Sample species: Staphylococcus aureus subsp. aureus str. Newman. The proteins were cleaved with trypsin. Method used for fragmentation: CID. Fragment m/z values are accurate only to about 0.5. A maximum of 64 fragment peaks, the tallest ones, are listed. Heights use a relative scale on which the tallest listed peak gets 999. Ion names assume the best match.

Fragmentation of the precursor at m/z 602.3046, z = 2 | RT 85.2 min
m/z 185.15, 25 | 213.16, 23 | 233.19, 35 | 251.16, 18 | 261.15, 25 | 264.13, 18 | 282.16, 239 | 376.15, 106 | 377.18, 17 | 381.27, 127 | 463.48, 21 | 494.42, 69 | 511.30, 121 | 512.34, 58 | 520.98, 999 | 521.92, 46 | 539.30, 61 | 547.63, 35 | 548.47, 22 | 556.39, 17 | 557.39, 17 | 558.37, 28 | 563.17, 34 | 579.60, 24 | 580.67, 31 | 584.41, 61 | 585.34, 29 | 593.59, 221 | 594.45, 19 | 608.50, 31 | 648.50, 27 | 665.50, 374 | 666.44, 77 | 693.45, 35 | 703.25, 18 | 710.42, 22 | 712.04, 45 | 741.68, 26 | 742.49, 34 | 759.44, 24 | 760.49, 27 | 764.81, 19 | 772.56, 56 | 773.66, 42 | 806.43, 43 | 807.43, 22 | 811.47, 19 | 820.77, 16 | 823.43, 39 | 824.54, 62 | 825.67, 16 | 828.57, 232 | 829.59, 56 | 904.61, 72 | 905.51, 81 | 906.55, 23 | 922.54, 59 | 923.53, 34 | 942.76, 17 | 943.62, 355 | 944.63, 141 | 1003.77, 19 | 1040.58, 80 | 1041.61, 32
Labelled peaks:
* 185.15 = y1 +R[+10.0083]
* 282.16 = y2 +P
* 381.27 = y3 +V
* 494.42 = y4 +L
* 608.50 = y5 +N
* 665.50 = y6 +G
* 828.57 = y7 +Y
* 943.62 = y8 +D
* 1040.58 = y9 +P
* 520.98 = y9^2
* 261.15 = b2 +YP
* 376.15 = b3 +D
* 539.30 = b4 +Y
* 710.42 = b6 +GN
* 823.43 = b7 +L
* 922.54 = b8 +V
* 648.50 = y6-NH3
* 806.43 = b7-NH3
* 905.51 = b8-NH3
* 233.19 = a2
* 511.30 = a4
* 593.59 = prec-H2O^2
* 377.18 = b3 isotope
* 666.44 = y6 isotope
* 807.43 = b7-NH3 isotope
* 829.59 = y7 isotope
* 906.55 = b8-NH3 isotope
* 923.53 = b8 isotope
* 944.63 = y8 isotope
* 1041.61 = y9 isotope
Ranked matches:
1. YPDYGNLVPR[+10.0083]	99%
Modified residues: a heavy SILAC label on R10; Chemical formula: C49[13C]6H80N10[15N]4O16; Precursor error: -1.1 ppm; Matched intensity: 78%; Backbone bonds with an ion: 9 of 9; From protein: succinate dehydrogenase (sdhA, A0A0H3K851)